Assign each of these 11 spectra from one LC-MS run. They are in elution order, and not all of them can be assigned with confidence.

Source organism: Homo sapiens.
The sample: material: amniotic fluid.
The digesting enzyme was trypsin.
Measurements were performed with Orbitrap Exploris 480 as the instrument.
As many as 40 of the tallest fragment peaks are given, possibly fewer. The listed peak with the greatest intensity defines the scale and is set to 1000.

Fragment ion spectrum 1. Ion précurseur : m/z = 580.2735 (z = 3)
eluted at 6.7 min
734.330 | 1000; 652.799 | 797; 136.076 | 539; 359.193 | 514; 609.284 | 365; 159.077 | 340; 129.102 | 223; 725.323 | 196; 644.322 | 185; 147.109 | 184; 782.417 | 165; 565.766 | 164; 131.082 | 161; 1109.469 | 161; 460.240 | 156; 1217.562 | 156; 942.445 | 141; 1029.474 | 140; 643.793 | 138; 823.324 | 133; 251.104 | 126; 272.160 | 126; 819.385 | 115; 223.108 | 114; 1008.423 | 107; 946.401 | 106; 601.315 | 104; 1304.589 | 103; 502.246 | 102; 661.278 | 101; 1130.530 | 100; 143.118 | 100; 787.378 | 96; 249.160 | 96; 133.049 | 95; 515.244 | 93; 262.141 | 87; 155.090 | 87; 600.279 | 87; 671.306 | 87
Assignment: TGIYSSTSC(cam)H(cam)KTPDK
Confidence: tentative
Could also be: TGIYSSTSC(cam)HK(cam)TPDK (speculative)
Labelled peaks (top candidate): 129.102: y1-H2O | 131.082: a2 | 136.076: imm. Y | 159.077: b2 | 223.108: int YS-CO | 251.104: int YS | 262.141: y2 | 272.160: b3 | 359.193: y3 | 460.240: y4 | 515.244: y8++ | 565.766: y9++ | 600.279: y10-H2O++ | 609.284: b6 | 643.793: y11-H2O++ | 652.799: y11++ | 725.323: y12-H2O++ | 734.330: y12++ | 782.417: y6 | 819.385: y14++ | 942.445: y7 | 1029.474: y8 | 1130.530: y9 | 1217.562: y10 | 1304.589: y11

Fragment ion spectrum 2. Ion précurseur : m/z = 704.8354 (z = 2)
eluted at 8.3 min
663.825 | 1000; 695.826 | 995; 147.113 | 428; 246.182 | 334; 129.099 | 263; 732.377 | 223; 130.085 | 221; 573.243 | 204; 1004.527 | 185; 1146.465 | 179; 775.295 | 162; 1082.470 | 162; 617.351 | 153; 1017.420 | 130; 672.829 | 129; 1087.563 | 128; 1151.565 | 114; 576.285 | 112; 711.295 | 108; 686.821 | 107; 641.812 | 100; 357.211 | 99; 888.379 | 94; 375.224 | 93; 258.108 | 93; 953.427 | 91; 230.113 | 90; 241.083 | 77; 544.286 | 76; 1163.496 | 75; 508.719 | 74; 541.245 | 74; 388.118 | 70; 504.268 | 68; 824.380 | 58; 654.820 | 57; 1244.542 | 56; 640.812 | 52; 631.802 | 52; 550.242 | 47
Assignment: QEM(ox)SK(cam)DLEEVK
Confidence: fair
Labelled peaks: 130.085: y1-NH3 | 147.113: y1 | 230.113: a2 | 241.083: b2-NH3 | 246.182: y2 | 258.108: b2 | 357.211: y3-H2O | 375.224: y3 | 388.118: b3-NH3 | 504.268: y4 | 508.719: b8-H2O++ | 544.286: y9-CH4SO++ | 573.243: b9-H2O++ | 576.285: y9++ | 617.351: y5 | 631.802: y10-H2O++ | 640.812: y10++ | 695.826: precursor-H2O++ | 732.377: y6 | 775.295: b6-NH3 | 888.379: b7-NH3 | 1004.527: y8 | 1017.420: b8-NH3 | 1087.563: y9-CH4SO | 1146.465: b9-NH3 | 1151.565: y9 | 1163.496: b9 | 1244.542: b10-H2O

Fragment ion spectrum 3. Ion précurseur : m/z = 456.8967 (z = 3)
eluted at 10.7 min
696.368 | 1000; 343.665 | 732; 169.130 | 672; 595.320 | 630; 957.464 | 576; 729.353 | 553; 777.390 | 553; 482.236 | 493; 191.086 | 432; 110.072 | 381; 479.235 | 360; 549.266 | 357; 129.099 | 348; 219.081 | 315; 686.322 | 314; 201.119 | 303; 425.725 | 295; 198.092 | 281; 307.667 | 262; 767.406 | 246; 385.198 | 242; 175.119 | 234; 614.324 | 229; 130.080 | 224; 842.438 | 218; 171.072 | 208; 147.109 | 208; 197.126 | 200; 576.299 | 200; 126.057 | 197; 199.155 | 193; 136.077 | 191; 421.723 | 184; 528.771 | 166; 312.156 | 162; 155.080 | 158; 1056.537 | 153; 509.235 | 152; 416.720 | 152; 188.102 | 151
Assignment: QSPVDIDTH(cam)TAK
Confidence: speculative
Labelled peaks: 110.072: imm. H | 188.102: a2 | 307.667: y5++ | 312.156: int PVD | 385.198: y10+++ | 421.723: y7++ | 479.235: y8++ | 509.235: b5-H2O | 528.771: y9++ | 614.324: y5 | 729.353: y6 | 842.438: y7 | 957.464: y8 | 1056.537: y9

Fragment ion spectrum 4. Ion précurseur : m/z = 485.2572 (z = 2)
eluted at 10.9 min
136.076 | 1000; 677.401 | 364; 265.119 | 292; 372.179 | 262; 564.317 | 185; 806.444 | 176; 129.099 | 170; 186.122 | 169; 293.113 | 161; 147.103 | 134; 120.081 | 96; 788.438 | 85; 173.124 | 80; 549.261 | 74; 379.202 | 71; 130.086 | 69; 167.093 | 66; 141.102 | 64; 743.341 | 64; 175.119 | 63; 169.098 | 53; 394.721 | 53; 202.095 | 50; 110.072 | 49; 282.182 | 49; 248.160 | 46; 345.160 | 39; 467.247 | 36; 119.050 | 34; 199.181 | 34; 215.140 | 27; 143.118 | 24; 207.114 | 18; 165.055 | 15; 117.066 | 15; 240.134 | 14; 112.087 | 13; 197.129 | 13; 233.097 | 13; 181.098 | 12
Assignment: YEIK(cam)MTK
Confidence: fair
Labelled peaks: 130.086: y1-NH3 | 136.076: imm. Y | 233.097: int MT | 248.160: y2 | 265.119: a2 | 293.113: b2 | 379.202: y3 | 394.721: y6-H2O++ | 564.317: y4 | 677.401: y5 | 788.438: y6-H2O | 806.444: y6

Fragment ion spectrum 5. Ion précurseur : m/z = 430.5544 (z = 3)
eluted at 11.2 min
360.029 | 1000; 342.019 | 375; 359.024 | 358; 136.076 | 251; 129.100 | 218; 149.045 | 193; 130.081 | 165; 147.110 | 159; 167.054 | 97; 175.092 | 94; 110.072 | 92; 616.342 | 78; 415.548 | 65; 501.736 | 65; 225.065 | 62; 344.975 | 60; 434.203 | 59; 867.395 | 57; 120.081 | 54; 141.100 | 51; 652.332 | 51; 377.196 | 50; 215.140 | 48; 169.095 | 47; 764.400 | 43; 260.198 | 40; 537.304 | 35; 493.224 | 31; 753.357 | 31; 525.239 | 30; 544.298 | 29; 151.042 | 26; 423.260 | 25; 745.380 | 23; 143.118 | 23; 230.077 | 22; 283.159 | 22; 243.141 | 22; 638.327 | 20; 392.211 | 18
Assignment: DSHK(cam)IDNYLK
Confidence: tentative
Could also be: DSH(cam)KIDNYLK (speculative)
Labelled peaks (top candidate): 110.072: imm. H | 136.076: imm. Y | 147.110: y1 | 260.198: y2 | 392.211: y9+++ | 423.260: y3 | 434.203: b7++ | 525.239: b4 | 537.304: y4 | 544.298: y8++ | 638.327: b5 | 652.332: y5 | 753.357: b6 | 867.395: b7

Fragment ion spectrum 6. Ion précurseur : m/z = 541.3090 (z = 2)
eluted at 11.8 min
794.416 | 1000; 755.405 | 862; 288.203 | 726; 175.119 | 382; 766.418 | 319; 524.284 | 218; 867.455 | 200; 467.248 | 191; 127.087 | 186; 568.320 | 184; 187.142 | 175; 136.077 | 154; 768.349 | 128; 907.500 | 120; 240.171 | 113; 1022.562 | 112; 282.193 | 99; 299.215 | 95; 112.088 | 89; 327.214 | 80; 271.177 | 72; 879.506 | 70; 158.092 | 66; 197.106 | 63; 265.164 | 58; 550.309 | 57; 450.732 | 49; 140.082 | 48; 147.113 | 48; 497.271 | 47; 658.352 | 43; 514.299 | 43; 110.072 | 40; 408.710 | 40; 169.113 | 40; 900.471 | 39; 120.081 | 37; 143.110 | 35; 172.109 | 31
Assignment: (cam)-RIPGSPEIR
Confidence: fair
Labelled peaks: 112.088: imm. R-NH3 | 158.092: y1-NH3 | 175.119: y1 | 271.177: y2-NH3 | 288.203: y2 | 327.214: b2 | 497.271: y4-NH3 | 514.299: y4 | 550.309: b5-H2O | 568.320: b5 | 658.352: y6 | 755.405: y7 | 766.418: a7 | 794.416: b7 | 879.506: a8 | 907.500: b8

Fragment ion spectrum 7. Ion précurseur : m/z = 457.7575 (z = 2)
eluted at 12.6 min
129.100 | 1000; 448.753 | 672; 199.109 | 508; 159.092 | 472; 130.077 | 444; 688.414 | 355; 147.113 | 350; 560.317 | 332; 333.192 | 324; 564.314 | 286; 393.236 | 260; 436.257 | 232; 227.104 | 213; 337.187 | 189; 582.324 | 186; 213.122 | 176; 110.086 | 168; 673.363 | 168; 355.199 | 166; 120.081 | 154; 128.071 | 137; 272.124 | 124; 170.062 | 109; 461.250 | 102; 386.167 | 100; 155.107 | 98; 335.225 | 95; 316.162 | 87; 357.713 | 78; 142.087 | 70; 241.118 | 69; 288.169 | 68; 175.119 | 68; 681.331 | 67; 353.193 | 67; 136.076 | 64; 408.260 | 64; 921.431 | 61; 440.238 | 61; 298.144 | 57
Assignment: (+26)-EAKVQWK
Confidence: tentative
Labelled peaks: 128.071: a1 | 147.113: y1 | 159.092: imm. W | 199.109: a2 | 227.104: b2 | 316.162: y2-NH3 | 333.192: y2 | 337.187: b3-H2O | 355.199: b3 | 436.257: b4-H2O | 448.753: precursor-H2O++ | 461.250: y3 | 560.317: y4 | 564.314: b5-H2O | 582.324: b5 | 688.414: y5

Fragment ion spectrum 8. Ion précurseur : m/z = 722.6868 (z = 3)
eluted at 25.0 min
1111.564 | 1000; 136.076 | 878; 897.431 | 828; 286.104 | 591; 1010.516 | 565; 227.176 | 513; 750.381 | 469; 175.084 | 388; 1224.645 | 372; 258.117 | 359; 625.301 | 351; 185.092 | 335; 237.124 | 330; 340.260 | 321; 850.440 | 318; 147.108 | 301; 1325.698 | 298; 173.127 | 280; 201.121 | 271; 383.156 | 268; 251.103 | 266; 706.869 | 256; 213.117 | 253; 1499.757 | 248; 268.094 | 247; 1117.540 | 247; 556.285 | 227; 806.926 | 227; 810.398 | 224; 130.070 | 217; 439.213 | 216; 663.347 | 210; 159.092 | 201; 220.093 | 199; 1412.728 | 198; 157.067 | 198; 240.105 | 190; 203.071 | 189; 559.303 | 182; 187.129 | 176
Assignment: DSTYSLSSTLTLSK(cam)ADYEK
Confidence: tentative
Could also be: DSTYSLSSTLTLSKAD(cam)YEK (speculative)
Labelled peaks (top candidate): 130.070: y2-NH3++ | 136.076: imm. Y | 173.127: int SL-CO | 201.121: int SL | 251.103: int YS | 286.104: b3-H2O | 439.213: y3 | 556.285: y9++ | 663.347: y11++ | 706.869: y12++ | 750.381: y13++ | 806.926: y14++ | 810.398: y6 | 850.440: y15++ | 897.431: y7 | 1010.516: y8 | 1111.564: y9 | 1224.645: y10 | 1325.698: y11 | 1412.728: y12 | 1499.757: y13

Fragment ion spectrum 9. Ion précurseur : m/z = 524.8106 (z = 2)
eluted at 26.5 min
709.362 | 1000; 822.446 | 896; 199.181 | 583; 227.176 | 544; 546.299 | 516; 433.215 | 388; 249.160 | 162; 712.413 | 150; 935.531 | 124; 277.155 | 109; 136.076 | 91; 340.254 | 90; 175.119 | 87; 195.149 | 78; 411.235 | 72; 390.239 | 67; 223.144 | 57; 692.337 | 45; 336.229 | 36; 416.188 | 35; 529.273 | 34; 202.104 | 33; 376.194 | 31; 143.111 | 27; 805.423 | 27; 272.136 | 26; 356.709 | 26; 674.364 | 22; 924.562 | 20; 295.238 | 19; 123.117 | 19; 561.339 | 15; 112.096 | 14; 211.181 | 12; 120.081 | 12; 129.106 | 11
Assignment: ILLYRGADK
Confidence: fair
Labelled peaks: 136.076: imm. Y | 199.181: a2 | 227.176: b2 | 249.160: int LY-CO | 277.155: int LY | 390.239: int LLY | 529.273: y5-NH3 | 546.299: y5 | 692.337: y6-NH3 | 709.362: y6 | 805.423: y7-NH3 | 822.446: y7 | 935.531: y8

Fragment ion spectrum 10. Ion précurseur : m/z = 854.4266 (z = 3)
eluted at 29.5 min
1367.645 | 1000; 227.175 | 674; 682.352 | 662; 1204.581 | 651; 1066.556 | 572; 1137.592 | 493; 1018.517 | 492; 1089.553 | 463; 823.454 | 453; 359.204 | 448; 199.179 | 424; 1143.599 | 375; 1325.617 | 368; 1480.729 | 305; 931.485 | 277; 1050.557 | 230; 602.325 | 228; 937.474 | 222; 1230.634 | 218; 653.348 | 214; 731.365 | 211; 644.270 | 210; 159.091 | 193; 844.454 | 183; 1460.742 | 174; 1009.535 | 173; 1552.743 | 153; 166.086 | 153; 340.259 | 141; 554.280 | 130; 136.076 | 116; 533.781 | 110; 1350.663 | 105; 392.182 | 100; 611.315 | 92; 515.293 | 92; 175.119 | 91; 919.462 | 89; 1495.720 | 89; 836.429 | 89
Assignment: (+26)-VDRDVAPGTLC(cam)DVAGWGIVNHAGR
Confidence: tentative
Labelled peaks: 159.091: imm. W | 175.119: y1 | 533.781: y10++ | 554.280: y5 | 611.315: b5 | 644.270: int PGTLC(cam)D | 653.348: y6 | 682.352: b6 | 823.454: y8 | 836.429: b8 | 919.462: b9-H2O | 937.474: b9 | 1009.535: y9 | 1050.557: b10 | 1066.556: y10 | 1137.592: y11 | 1325.617: b12 | 1495.720: b14 | 1552.743: b15

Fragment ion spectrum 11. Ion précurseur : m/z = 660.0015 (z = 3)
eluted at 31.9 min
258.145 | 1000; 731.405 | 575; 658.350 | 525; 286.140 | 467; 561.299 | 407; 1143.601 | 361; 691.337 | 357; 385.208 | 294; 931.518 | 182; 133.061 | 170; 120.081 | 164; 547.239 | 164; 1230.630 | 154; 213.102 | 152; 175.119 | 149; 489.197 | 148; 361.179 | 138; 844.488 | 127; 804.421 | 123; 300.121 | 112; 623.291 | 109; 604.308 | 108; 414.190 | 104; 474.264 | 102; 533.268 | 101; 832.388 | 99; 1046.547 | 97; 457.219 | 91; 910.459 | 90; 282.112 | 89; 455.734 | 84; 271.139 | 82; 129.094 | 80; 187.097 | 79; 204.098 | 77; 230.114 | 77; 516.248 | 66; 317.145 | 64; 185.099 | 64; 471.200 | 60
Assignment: C(cam)AIQLTQSPSSLSASVGDR at M+1
Confidence: good
Formula: C80H137N25O31S | Matched intensity: 11% | Species: Homo sapiens | Order taken from the database: C1-S11, S15-D18
Labelled peaks: 175.119: y1 | 533.268: y5 | 604.308: y6 | 691.337: y7 | 804.421: y8